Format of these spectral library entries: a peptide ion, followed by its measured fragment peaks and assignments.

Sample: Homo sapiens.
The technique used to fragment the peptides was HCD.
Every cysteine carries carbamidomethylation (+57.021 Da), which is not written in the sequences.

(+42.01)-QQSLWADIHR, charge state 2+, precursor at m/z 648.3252
-----
110.071|13 H immonium,
120.081|8,
129.066|2,
132.081|2,
143.081|10 a1,
157.097|3,
158.091|2 y1-17,
159.091|17 W immonium,
169.060|3,
171.076|38 b1,
171.091|4,
175.119|37 y1,
183.076|3,
185.091|3,
186.087|10,
188.103|2 int(QS-28),
198.087|14 int(QS-18),
216.097|9 int(QS),
240.097|3,
251.150|2 int(IH),
252.145|6,
282.108|3 b2-17,
295.150|6 y2-17,
297.118|4,
299.135|13 b2,
311.135|3,
311.170|8 int(QSL-18),
312.177|29 y2,
321.120|7,
329.181|3 int(QSL),
339.130|7,
351.129|8,
356.158|11,
366.140|28,
367.132|10,
368.158|24 b3-18,
373.148|2 int(WAD),
384.150|34,
386.167|13 b3,
390.691|6 y6-17^2,
425.261|49 y3,
451.229|2,
479.225|8,
481.239|12 b4-18,
497.234|4,
523.263|2 y4-17,
540.288|30 y4,
554.287|8 y9-18^2,
554.782|7 y9-17^2,
593.312|2 y5-18,
594.302|6 y5-17,
611.324|83 y5,
618.814|3,
639.314|4,
683.313|11,
779.392|2 y6-18,
780.379|7 y6-17,
797.403|100 y6,
884.446|3,
910.486|29 y7,
997.522|35 y8,
1066.531|2,
1108.549|8 y9-17,
1125.581|17 y9
-----
Confidence: firm, 99%